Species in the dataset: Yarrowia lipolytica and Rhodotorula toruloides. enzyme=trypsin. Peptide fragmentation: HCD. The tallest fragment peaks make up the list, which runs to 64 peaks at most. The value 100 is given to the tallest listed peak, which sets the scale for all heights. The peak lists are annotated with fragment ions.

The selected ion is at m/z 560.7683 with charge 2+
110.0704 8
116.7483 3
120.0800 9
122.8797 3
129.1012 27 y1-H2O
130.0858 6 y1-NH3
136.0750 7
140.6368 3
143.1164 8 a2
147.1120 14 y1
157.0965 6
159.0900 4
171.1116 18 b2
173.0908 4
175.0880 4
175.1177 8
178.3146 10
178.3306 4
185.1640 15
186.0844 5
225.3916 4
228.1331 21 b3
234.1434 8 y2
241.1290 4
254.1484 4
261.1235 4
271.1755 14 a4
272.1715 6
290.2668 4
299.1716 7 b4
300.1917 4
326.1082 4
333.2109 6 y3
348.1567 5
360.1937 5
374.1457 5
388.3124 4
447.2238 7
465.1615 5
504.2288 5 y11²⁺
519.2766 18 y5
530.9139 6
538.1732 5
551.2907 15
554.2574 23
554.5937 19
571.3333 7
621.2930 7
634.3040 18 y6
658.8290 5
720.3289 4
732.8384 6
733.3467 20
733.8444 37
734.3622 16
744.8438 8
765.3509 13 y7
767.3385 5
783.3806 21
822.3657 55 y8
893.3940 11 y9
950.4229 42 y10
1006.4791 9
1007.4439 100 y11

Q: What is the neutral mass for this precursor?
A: The m/z less the proton mass (1.00728), all multiplied by 2, is 1119.522 Da.

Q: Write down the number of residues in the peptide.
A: 12 residues long.

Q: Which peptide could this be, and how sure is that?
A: IGGAGMDGEVSK
Est. probability: 99%

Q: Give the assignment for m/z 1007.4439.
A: Peak at m/z 1007.4439, assigned y11: the last 11 residues (GGAGMDGEVSK), charge 1+.

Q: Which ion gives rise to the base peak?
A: At m/z 1007.4439: y11, corresponding to the last 11 residues (GGAGMDGEVSK), charge 1+.